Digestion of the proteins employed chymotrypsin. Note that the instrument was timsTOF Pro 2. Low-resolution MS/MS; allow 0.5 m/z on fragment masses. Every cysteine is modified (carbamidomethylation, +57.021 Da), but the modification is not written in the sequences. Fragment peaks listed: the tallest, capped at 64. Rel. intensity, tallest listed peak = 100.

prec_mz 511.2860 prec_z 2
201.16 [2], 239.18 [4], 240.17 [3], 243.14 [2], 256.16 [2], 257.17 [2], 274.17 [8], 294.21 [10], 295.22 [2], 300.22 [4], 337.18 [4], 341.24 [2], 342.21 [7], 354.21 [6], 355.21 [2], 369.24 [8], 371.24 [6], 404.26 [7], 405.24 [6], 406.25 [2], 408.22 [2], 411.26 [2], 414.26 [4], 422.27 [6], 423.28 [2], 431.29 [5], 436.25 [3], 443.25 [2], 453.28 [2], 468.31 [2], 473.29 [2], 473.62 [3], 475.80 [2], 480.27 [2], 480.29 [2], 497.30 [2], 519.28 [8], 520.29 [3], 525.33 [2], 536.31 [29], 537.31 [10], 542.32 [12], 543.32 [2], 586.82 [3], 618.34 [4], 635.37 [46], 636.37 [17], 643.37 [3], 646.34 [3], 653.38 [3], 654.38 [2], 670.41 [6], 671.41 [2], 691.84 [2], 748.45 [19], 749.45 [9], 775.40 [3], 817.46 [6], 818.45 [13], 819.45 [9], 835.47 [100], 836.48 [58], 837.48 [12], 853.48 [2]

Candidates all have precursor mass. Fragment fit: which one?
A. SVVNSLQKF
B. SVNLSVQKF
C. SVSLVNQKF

Select C (SVSLVNQKF).

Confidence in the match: very strong, 99%
Peak assignments: 835.47: y7, 836.48: y7 isotope, 635.37: y5, 536.31: y4, 748.45: y6, 636.37: y5 isotope, 818.45: y7-NH3, 294.21: y2, 537.31: y4 isotope, 749.45: y6 isotope, 819.45: y7-NH3 isotope, 274.17: b3, 369.24: b4-H2O, 519.28: y4-NH3, 404.26: y3-H2O, 422.27: y3, 817.46: y7-H2O, 618.34: y5-NH3, 520.29: y4-NH3 isotope, 256.16: b3-H2O, 423.28: y3 isotope, 468.31: b5-H2O